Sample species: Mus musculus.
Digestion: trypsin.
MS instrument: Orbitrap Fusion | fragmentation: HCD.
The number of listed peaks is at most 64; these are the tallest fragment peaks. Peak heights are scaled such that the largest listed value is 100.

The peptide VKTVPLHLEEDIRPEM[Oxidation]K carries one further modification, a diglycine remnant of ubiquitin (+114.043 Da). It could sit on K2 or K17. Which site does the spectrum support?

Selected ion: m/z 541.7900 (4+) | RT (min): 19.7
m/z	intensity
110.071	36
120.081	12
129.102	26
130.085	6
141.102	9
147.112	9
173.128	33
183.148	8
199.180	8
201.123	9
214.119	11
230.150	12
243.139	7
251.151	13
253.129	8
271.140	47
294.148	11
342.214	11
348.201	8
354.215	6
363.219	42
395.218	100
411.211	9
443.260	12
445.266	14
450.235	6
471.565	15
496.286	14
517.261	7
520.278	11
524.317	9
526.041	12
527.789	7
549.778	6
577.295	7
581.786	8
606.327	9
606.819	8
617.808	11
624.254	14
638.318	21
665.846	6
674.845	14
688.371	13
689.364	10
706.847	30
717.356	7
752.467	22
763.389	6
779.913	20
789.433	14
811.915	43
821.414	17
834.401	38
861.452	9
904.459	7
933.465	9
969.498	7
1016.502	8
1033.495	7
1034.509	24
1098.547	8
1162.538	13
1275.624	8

It sits on K2: VK[GG]TVPLHLEEDIRPEM[Oxidation]K. Ion evidence (y6++ at 395.218, y11++ at 706.847 and y13++ at 811.915) fits K2, not K17.

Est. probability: 99%
Peak labels: {"H immonium": 110.071, "y1-H2O": 129.102, "y1-NH3": 130.085, "y1": 147.112, "internal TV-CO": 173.128, "internal TV": 201.123, "y2-CH4SO": 230.150, "internal LH": 251.151, "y2": 294.148, "b2": 342.214, "internal PLH": 348.201, "y6-CH4SO++": 363.219, "y6++": 395.218, "b3": 443.260, "b7++": 445.266, "y11+++": 471.565, "internal IRPE": 496.286, "y8++": 517.261, "b4-H2O": 524.317, "y10++": 638.318, "y11-CH4SO++": 674.845, "b11++": 688.371, "y11++": 706.847, "b6": 752.467, "y12++": 763.389, "y13-CH4SO++": 779.913, "y6": 789.433, "y13++": 811.915, "y14++": 861.452, "y7": 904.459, "y8-CH4SO": 969.498, "y8": 1033.495, "y9-CH4SO": 1098.547, "y9": 1162.538, "y10": 1275.624}